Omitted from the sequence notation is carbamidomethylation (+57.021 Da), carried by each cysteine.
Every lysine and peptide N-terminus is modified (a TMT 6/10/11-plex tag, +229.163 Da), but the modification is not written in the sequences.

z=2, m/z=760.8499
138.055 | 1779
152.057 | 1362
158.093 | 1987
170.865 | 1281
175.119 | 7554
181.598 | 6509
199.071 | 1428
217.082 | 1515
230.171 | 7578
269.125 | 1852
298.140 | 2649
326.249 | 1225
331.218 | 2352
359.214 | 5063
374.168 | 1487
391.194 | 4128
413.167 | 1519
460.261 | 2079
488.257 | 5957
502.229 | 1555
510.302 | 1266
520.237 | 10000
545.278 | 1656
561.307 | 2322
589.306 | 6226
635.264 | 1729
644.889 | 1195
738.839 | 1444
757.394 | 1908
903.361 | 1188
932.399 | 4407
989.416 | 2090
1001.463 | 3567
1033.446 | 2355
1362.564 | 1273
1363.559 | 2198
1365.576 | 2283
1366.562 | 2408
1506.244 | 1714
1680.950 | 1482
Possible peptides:
1) EETPAEDESER, probability 0.99
Mods: only the fixed ones; Monoisotopic mass: 1519.6841 Da; Error: +0.8 ppm; Explained intensity: 70%; Backbone bonds with an ion: 8 of 10; Protein match: AT-rich interactive domain-containing protein 4B (Arid4b, Q9JKB5); Location: 450-460; Organism: Rattus norvegicus; Observed mass: 1519.685 Da; Stretches of unproven order: P4-A5, S9-E10
Fragment ions: 158.093: y1-NH3, 175.119: y1, 199.071: internal-ES-H2O, 217.082: internal-ES, 230.171: intact tag, 298.140: internal-PAE, 331.218: a1, 359.214: b1, 374.168: y3-NH3, 391.194: y3, 413.167: internal-PAED, 460.261: a2, 488.257: b2, 502.229: y4-H2O, 520.237: y4, 561.307: a3, 589.306: b3, 635.264: y5, 757.394: b5, 932.399: y8, 1001.463: b7, 1033.446: y9

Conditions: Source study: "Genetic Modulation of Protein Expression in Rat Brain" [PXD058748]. The sample derives from Rattus norvegicus. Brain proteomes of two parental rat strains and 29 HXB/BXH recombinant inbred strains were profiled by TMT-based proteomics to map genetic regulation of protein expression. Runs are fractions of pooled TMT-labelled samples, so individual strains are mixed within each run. Digestion was done with trypsin. Acquired on Orbitrap Fusion with HCD.